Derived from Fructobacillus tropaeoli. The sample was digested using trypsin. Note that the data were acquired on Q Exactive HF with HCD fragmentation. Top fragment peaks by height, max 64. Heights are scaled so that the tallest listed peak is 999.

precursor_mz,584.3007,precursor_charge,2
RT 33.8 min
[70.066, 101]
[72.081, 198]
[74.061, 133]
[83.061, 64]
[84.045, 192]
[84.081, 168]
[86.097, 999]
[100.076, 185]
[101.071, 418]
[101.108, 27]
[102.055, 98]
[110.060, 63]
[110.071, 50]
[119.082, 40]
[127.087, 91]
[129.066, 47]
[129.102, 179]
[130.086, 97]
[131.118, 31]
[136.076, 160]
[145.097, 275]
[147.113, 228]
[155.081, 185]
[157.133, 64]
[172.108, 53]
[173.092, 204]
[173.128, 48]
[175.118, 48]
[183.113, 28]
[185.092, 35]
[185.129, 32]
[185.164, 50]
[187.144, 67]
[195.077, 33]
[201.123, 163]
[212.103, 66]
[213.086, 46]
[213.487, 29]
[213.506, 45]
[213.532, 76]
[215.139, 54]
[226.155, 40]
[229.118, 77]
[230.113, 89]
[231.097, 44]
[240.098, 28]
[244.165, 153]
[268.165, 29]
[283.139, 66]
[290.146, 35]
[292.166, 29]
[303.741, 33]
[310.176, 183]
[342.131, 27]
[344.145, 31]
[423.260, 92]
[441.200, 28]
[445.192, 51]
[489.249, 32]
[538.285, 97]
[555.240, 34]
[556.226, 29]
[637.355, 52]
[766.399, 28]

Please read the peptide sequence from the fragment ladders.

Precursor m/z 584.3007 at 2+ works out to 1166.587 Da neutral mass.

Reading the y ions from the C-terminus, with water plus a proton (19.018) as the start:
y1 147.113: +128.095 = K
y2 310.176: +163.063 = Y
y3 423.260: +113.084 = L/I
y4 538.285: +115.025 = D
y5 637.355: +99.070 = V
y6 766.399: +129.044 = E
Taking the last y ion from MH+ leaves 401.20 = a stretch of undetermined residues

Partial sequence: {401.20}EVDLYK. L stands for leucine or isoleucine, which have the same mass.

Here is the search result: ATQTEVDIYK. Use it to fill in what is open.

Gap 401.20 -> ATQT (401.191)
The whole peptide comes to 1166.582 Da, against 1166.587 measured.

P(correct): 99%
Identified fragments:
m/z 72.081: immonium V
m/z 74.061: immonium T
m/z 84.045: immonium E-H2O
m/z 84.081: immonium K-NH3
m/z 86.097: immonium L/I
m/z 101.071: immonium Q
m/z 101.108: immonium K
m/z 102.055: immonium E
m/z 129.102: y1-H2O
m/z 130.086: y1-NH3
m/z 136.076: immonium Y
m/z 145.097: a2
m/z 147.113: y1
m/z 155.081: b2-H2O
m/z 173.092: b2
m/z 201.123: int. EV-CO
m/z 212.103: int. TQ-H2O
m/z 213.086: int. TE-H2O
m/z 229.118: int. EV
m/z 230.113: int. TQ
m/z 231.097: int. TE
m/z 283.139: b3-H2O
m/z 292.166: y2-H2O
m/z 310.176: y2
m/z 344.145: int. EVD
m/z 423.260: y3
m/z 445.192: int. TEVD
m/z 489.249: y8-H2O(2+)
m/z 538.285: y4
m/z 637.355: y5
m/z 766.399: y6